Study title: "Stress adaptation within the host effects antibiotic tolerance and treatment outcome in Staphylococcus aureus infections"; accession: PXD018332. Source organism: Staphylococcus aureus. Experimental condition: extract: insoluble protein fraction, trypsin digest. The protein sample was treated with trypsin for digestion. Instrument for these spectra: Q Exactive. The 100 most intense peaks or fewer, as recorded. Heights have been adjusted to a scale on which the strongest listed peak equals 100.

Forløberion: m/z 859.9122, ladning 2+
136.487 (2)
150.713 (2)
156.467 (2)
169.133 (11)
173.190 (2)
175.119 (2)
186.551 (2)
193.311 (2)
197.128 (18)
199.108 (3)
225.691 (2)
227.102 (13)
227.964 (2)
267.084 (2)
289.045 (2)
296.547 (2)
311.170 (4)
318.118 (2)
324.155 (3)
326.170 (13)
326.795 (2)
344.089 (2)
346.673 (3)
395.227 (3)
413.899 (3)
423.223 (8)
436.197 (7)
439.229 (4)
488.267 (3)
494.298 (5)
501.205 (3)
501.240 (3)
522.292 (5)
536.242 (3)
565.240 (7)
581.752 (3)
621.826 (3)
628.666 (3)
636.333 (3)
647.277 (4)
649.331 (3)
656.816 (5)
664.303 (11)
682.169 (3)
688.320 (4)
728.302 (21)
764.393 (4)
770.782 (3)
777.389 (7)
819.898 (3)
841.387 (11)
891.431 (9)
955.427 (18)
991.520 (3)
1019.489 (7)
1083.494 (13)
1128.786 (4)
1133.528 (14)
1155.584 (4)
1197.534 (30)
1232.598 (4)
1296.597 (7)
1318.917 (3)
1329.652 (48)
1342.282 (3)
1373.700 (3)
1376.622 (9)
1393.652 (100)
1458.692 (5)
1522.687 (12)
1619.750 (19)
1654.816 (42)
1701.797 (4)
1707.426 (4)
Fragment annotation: 175.119 (y(1)) | 436.197 (y(3)) | 565.240 (y(4)) | 728.302 (y(5)) | 841.387 (y(6)) | 955.427 (y(7)) | 1083.494 (y(8)) | 1197.534 (y(9)) | 1296.597 (y(10)) | 1393.652 (y(11)) | 1522.687 (y(12)) | 1619.750 (y(13)) | 197.128 (b(2)) | 326.170 (b(3)) | 423.223 (b(4)) | 522.292 (b(5)) | 636.333 (b(6)) | 764.393 (b(7)) | 991.520 (b(9)) | 501.240 (y(4)-CH4SO) | 664.303 (y(5)-CH4SO) | 777.389 (y(6)-CH4SO) | 891.431 (y(7)-CH4SO) | 1019.489 (y(8)-CH4SO) | 1133.528 (y(9)-CH4SO) | 1232.598 (y(10)-CH4SO) | 1329.652 (y(11)-CH4SO) | 1376.622 (y(11)-NH3) | 688.320 (y(11)-H2O++) | 1458.692 (y(12)-CH4SO) | 169.133 (a(2)) | 395.227 (a(4)) | 494.298 (a(5)) | 199.108 (internal-PE-CO) | 227.102 (internal-PE) | 311.170 (internal-PVN) | 324.155 (internal-PEP) | 439.229 (internal-PVNQ)
Candidate sequences: {"VPEPVNQNIYEM(ox)NR": "99%"}
Elemental formula: C73H115N21O25S; Bonds covered: 12 of 13; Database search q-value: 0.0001; Precursor neutral mass: 1717.810 Da